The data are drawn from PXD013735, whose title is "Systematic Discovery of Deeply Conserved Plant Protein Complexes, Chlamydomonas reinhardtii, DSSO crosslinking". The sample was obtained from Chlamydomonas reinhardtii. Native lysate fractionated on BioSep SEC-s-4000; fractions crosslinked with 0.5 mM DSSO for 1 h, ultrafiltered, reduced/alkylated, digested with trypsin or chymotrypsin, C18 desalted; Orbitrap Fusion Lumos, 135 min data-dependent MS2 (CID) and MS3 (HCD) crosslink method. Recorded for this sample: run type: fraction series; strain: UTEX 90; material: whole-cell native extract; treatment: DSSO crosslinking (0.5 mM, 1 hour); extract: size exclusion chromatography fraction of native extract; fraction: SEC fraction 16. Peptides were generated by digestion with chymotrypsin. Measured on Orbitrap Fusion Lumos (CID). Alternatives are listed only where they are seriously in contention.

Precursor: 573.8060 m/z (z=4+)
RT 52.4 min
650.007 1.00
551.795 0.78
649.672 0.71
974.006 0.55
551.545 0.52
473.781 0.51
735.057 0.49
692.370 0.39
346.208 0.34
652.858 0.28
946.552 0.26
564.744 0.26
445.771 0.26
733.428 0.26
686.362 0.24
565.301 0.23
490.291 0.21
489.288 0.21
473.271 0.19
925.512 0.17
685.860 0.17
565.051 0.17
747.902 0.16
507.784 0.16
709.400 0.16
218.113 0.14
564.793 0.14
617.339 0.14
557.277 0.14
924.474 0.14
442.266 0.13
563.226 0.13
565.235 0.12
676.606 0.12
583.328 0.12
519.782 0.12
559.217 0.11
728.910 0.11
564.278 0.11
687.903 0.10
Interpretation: HGRQNTLLDVVAINDSGGVKQA, probable, 90%
Explained intensity: 44% | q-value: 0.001 | Source protein: Glyceraldehyde-3-phosphate dehydrogenase A, chloroplastic (GAPA, P50362) | Location: 57-78 | Organism: Chlamydomonas reinhardtii | Precursor neutral mass: 2291.195 Da | Specificity: one end was not made by the enzyme | Stretches of unproven order: H1-V11, N14-G18
Assignments:
m/z 218.113: y2
m/z 346.208: y3
m/z 617.339: b11²⁺
m/z 652.858: b12²⁺
m/z 709.400: b13²⁺
m/z 473.271: b13³⁺
m/z 924.474: b18²⁺
m/z 974.006: b19²⁺
m/z 649.672: b19³⁺
m/z 692.370: b20³⁺
m/z 735.057: b21³⁺
m/z 442.266: NTLL internal
m/z 650.007: b19³⁺ 13C